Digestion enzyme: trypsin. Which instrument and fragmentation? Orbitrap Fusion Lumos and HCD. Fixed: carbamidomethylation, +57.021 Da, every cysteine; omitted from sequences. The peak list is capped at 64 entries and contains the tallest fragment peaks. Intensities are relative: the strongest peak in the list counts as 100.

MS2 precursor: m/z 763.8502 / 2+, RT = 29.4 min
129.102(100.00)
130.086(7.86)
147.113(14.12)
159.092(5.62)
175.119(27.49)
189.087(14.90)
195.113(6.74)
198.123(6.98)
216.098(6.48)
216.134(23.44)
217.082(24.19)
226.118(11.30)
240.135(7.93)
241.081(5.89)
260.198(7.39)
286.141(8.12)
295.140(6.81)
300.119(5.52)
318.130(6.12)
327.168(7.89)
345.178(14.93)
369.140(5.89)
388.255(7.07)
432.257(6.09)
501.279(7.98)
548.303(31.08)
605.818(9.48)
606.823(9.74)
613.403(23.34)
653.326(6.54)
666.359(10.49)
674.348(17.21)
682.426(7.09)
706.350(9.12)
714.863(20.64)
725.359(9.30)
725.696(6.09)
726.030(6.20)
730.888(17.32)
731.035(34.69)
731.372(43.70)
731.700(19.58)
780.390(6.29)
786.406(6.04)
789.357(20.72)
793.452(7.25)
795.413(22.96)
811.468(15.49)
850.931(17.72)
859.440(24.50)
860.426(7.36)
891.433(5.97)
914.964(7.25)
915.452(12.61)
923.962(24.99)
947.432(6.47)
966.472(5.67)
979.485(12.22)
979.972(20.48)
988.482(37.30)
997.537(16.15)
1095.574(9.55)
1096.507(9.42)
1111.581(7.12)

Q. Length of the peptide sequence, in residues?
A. 12 residues.

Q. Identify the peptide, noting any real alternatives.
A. SETNWES[Phospho]PKQIK
Posterior probability: 99%

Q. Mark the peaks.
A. 129.10 y1-H2O, 130.09 y1-NH3, 147.11 y1, 159.09 immonium W, 189.09 a2, 217.08 b2, 260.20 y2, 300.12 b3-H2O, 318.13 b3, 388.26 y3, 606.82 y10-H3PO4++, 613.40 y5, 682.43 y6-H3PO4, 714.86 precursor-H3PO4++, 811.47 y7-H3PO4, 891.43 y7-H2O, 997.54 y8-H3PO4, 1111.58 y9-H3PO4